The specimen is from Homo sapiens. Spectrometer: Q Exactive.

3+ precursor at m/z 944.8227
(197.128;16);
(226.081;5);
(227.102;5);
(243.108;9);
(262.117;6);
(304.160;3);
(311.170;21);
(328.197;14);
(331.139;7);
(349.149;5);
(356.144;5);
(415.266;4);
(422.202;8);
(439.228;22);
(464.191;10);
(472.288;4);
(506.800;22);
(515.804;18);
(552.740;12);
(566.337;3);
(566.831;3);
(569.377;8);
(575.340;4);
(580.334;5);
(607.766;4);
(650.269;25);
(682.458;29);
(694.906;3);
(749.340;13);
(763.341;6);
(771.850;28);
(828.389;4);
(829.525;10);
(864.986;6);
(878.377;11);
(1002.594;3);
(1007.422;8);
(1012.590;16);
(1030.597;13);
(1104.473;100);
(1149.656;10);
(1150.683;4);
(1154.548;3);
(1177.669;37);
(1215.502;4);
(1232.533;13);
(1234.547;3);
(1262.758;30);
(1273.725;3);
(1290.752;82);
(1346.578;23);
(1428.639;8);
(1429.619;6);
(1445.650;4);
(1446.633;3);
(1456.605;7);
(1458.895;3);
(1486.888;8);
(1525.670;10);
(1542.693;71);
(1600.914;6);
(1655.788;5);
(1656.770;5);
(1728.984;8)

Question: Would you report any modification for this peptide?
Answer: Yes. Mods: carbamidomethylation on C21.

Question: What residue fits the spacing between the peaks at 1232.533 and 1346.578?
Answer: The match is asparagine (N): gap 114.045, residue mass 114.043.

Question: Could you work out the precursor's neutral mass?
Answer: 2831.446 Da [(m/z − 1.00728) × 3].

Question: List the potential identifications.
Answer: RLVSLIFNSFLPVNQPEEVWC[Carbamidomethyl]ER (almost certain, 99%)

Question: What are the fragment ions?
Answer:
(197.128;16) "int. PV";
(226.081;5) "unknown";
(227.102;5) "int. PE";
(243.108;9) "int. NQ";
(262.117;6) "int. FN";
(304.160;3) "y2";
(311.170;21) "int. PVN";
(328.197;14) "unknown";
(331.139;7) "int. FNS-H2O";
(349.149;5) "int. FNS";
(356.144;5) "int. PEE";
(415.266;4) "b7²⁺";
(422.202;8) "unknown";
(439.228;22) "int. PVNQ";
(464.191;10) "y3";
(472.288;4) "b8²⁺";
(506.800;22) "b9-H2O²⁺";
(515.804;18) "b9²⁺";
(552.740;12) "y8²⁺";
(566.337;3) "unknown";
(566.831;3) "unknown";
(569.377;8) "b5";
(575.340;4) "unknown";
(580.334;5) "b10-H2O²⁺";
(607.766;4) "y9-H2O²⁺";
(650.269;25) "y4";
(682.458;29) "b6";
(694.906;3) "unknown";
(749.340;13) "y5";
(763.341;6) "y12-NH3²⁺";
(771.850;28) "y12²⁺";
(828.389;4) "y13²⁺";
(829.525;10) "b7";
(864.986;6) "b15²⁺";
(878.377;11) "y6";
(1002.594;3) "a9";
(1007.422;8) "y7";
(1012.590;16) "b9-H2O";
(1030.597;13) "b9";
(1104.473;100) "y8";
(1149.656;10) "unknown";
(1150.683;4) "unknown";
(1154.548;3) "unknown";
(1177.669;37) "b10";
(1215.502;4) "y9-NH3";
(1232.533;13) "y9";
(1234.547;3) "unknown";
(1262.758;30) "a11";
(1273.725;3) "b11-NH3";
(1290.752;82) "b11";
(1346.578;23) "y10";
(1428.639;8) "unknown";
(1429.619;6) "unknown";
(1445.650;4) "y11";
(1446.633;3) "y11 M+1";
(1456.605;7) "unknown";
(1458.895;3) "unknown";
(1486.888;8) "unknown";
(1525.670;10) "y12-NH3";
(1542.693;71) "y12";
(1600.914;6) "b14";
(1655.788;5) "y13";
(1656.770;5) "y13 M+1";
(1728.984;8) "b15"

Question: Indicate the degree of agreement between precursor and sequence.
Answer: That is an error of +1.2 ppm, since the calculated m/z is 944.8216.

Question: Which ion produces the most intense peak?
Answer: The peak at m/z 1104.473 belongs to y8, i.e. the last 8 residues (PEEVWCER), charge 1+.

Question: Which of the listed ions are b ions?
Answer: b5, b6, b7, b8, b9, b10, b11, b14 and b15.

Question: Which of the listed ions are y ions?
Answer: y2, y3, y4, y5, y6, y7, y8, y9, y10, y11, y12 and y13.